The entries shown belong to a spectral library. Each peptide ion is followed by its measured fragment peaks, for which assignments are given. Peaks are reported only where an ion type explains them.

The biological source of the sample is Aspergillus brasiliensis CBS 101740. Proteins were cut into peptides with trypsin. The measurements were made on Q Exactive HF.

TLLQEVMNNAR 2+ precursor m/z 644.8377
101.071	11	immonium Q
175.119	10	y1
187.144	100	a2
215.139	92	b2
242.149	31	int(LQ)
258.107	6	int(QE)
310.211	5	b3-H2O
328.223	10	b3
360.197	7	y3
371.190	7	int(LQE)
457.213	5	y4-NH3
472.223	17	y8-H2O^2
474.242	20	y4
588.253	4	y5-NH3
605.280	38	y5
704.348	46	y6
815.380	6	y7-H2O
833.393	72	y7
944.423	19	y8-NH3
961.450	63	y8
1074.534	37	y9
Estimated probability: 0.99

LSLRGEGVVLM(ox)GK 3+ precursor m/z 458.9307
129.102	63	y1-H2O
130.086	20	y1-NH3
147.112	52	y1
173.129	34	a2
186.125	12	y2-H2O
187.107	29	y2-NH3
201.123	14	b2
204.134	58	y2
256.165	9	int(GVV)
287.169	40	y3-CH4SO
360.196	7	int(VLM(ox))
400.254	30	y4-CH4SO
464.255	66	y4
499.322	40	y5-CH4SO
555.834	32	y11-CH4SO^2
563.322	40	y5
587.836	33	y11^2
599.350	100	y12-CH4SO^2
631.348	90	y12^2
656.367	10	b6
685.401	14	a7
696.375	67	b7-NH3
713.391	65	b7
812.458	37	b8
883.529	16	a9
911.525	27	b9
Estimated probability: 0.99

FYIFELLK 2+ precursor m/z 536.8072
84.081	5	immonium K-NH3
86.097	32	immonium L/I
120.081	100	immonium F
129.102	13	y1-H2O
136.075	62	immonium Y
147.113	11	y1
260.199	7	y2
283.144	56	a2
311.139	15	b2
373.280	8	y3
390.202	45	int(IFE)
503.288	16	int(IFEL)
649.393	15	y5
762.472	24	y6
925.535	6	y7
Estimated probability: 0.99

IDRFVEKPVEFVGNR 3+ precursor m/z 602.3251
175.118	44	y1
445.248	39	y4
459.249	25	y8^2
592.315	64	y5
721.363	100	y6
760.396	43	b6
820.430	34	y7
888.486	67	b7
917.479	45	y8
Estimated probability: 0.90